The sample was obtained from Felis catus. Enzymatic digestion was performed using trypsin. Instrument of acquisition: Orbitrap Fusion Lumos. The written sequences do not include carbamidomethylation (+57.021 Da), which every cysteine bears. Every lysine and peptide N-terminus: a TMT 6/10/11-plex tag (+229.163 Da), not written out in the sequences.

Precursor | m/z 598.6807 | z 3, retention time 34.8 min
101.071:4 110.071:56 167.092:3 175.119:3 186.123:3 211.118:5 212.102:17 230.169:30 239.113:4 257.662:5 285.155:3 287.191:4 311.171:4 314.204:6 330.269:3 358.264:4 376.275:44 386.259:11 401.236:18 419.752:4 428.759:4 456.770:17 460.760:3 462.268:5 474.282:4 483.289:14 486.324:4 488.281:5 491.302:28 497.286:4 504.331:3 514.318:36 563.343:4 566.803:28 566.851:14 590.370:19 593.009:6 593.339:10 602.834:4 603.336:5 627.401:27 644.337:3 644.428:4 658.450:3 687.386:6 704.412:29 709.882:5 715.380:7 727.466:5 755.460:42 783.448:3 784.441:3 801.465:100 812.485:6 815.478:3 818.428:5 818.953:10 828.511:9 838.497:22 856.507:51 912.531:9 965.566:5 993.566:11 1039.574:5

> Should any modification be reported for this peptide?
Nope.

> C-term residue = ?
Lysine [K].

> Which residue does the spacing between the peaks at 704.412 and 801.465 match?
The interval measures 97.053 and matches proline (P), residue mass 97.053.

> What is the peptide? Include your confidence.
GVQLQTHPNVDK
Posterior probability: 0.99
Next best: none found

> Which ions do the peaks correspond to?
imm(Q) 101.071
imm(H) 110.071
TH-CO internal 211.118
PN internal 212.102
tag ion 230.169
TH internal 239.113
b1 287.191
PNV internal 311.171
a2 358.264
y1 376.275
b2 386.259
y5 2+ 401.236
y6-H2O 2+ 460.760
a3 486.324
b7-H2O 2+ 488.281
y2 491.302
b7 2+ 497.286
b3 514.318
y3 590.370
precursor-NH3 3+ 593.009
precursor-NH3 3+ 13C 593.339
b9 2+ 602.834
b9 2+ 13C 603.336
b4 627.401
y4-NH3 687.386
y4 704.412
b11 2+ 709.882
a5 727.466
b5 755.460
y5-H2O 783.448
y5-NH3 784.441
y5 801.465
a6 828.511
b6-H2O 838.497
b6 856.507
a7 965.566
b7 993.566
y7 1039.574

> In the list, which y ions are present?
y1, y2, y3, y4, y5 and y7.

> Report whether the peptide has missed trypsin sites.
There are none.

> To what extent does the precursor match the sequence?
Theoretical m/z 598.6807; mass error +0.1 ppm.

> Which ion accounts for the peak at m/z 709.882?
It is b11 2+ at m/z 709.882: the first 11 residues (GVQLQTHPNVD), charge 2+.